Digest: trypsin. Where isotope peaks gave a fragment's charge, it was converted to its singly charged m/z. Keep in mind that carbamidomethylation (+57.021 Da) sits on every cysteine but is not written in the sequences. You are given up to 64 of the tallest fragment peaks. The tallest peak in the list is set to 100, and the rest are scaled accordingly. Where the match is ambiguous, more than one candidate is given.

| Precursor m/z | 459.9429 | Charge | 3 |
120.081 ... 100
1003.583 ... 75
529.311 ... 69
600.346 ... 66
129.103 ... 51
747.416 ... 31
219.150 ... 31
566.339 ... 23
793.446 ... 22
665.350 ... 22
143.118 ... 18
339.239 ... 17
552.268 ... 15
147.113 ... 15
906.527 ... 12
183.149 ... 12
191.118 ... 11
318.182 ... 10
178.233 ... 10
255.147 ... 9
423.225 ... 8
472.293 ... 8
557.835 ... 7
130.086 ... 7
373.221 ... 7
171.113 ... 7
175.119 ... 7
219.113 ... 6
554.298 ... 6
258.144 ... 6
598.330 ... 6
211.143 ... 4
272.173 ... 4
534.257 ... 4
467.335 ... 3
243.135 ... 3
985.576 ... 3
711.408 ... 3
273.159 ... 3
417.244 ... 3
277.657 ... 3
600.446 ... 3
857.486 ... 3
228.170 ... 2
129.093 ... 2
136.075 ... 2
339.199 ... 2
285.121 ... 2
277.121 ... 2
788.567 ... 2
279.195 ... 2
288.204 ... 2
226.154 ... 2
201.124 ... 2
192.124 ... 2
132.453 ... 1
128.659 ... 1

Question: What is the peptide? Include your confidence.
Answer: FVKPIKLEFEK 99%

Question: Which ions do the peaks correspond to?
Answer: 120.081 is Imm-F; 129.103 is y(1)-H2O; 130.086 is y(1)-NH3; 147.113 is y(1); 183.149 is internal PI-CO; 211.143 is internal PI; 219.150 is a(2); 226.154 is internal KP; 228.170 is internal VK; 243.135 is internal LE; 258.144 is y(2)-H2O; 277.121 is internal EF; 339.239 is internal KPI; 423.225 is y(3); 467.335 is internal KPIK; 472.293 is b(4); 534.257 is y(4)-H2O; 552.268 is y(4); 557.835 is y(9)-NH3++; 566.339 is y(9)++; 665.350 is y(5); 793.446 is y(6); 906.527 is y(7); 985.576 is y(8)-H2O; 1003.583 is y(8)